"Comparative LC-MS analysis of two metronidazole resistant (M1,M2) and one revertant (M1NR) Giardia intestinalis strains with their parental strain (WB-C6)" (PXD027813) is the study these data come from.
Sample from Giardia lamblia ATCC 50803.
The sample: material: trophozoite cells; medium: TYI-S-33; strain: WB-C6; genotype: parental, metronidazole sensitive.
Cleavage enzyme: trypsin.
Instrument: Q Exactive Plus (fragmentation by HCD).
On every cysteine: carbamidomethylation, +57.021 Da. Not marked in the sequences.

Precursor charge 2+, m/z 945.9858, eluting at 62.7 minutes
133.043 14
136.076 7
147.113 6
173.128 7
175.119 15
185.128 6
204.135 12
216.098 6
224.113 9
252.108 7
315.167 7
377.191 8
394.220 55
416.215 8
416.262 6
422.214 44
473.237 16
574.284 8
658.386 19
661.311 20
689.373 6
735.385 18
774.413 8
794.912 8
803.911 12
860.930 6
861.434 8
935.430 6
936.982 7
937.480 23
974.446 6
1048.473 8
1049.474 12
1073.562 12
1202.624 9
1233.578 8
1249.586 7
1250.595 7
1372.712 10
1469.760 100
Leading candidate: GINHPGLETAQDLEQIR, confident
Mods: none
Molecular formula: C80H131N25O28
Monoisotopic mass: 1889.9595 Da
Mass error: -1.3 ppm
Protein: Kinase, SCY1 (GL50803_008805, A8BGL6)
What each peak is: y1 175.119 | internal-NH-28 224.113 | internal-NH 252.108 | a4 394.220 | y3 416.262 | b4 422.214 | y5 658.386 | b7 689.373 | y13(2+) 735.385 | y14-18(2+) 794.912 | y14(2+) 803.911 | y15(2+) 860.930 | y15(2+) 13C 861.434 | precursor-18(2+) 936.982 | precursor-17(2+) 937.480 | y9 1073.562 | b12 1233.578 | y12 1372.712 | y13 1469.760